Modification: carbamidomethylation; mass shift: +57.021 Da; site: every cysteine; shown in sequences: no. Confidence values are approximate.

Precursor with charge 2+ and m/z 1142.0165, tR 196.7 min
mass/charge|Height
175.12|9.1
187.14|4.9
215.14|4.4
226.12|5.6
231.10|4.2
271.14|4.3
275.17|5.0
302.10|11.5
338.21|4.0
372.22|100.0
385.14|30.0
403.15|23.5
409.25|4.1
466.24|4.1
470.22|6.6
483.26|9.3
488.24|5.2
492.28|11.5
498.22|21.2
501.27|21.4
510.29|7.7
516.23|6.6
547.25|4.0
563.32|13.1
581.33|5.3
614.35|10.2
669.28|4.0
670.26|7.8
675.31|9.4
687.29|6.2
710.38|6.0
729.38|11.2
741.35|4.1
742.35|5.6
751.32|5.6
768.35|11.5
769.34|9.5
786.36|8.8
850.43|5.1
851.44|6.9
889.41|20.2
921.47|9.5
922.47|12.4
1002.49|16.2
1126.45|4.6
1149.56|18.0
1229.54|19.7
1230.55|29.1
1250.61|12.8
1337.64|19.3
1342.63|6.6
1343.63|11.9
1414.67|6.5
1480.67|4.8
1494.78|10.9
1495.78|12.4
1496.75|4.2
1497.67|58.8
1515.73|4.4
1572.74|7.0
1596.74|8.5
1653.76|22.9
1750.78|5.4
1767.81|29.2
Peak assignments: 275.17 -> y3, 372.22 -> y4, 501.27 -> y5, 614.35 -> y6, 729.38 -> y7, 889.41 -> y8, 1002.49 -> y9, 1149.56 -> y10, 1250.61 -> y11, 1337.64 -> y12, 1497.67 -> y13, 1596.74 -> y14, 1653.76 -> y15, 1767.81 -> y16, 302.10 -> b3, 403.15 -> b4, 516.23 -> b5, 687.29 -> b7, 786.36 -> b8, 483.26 -> y5-H2O, 1750.78 -> y16-NH3, 385.14 -> b4-H2O, 498.22 -> b5-H2O, 669.28 -> b7-H2O, 670.26 -> b7-NH3, 768.35 -> b8-H2O, 769.34 -> b8-NH3, 488.24 -> a5, 187.14 -> int TI-CO, 215.14 -> int TI, 226.12 -> int PGA, 271.14 -> int NGV
Possible sequences:
1) (+42.01)-DGSTINGVCSTFLCDIEPGAK (moderate)
Observed mass: 2282.018 Da

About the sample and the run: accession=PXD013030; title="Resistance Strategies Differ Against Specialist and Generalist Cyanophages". Recorded for this sample: organism: Synechococcus; treatment: cyanophage infection. enzyme=trypsin. How were the spectra acquired? On Q Exactive, using HCD.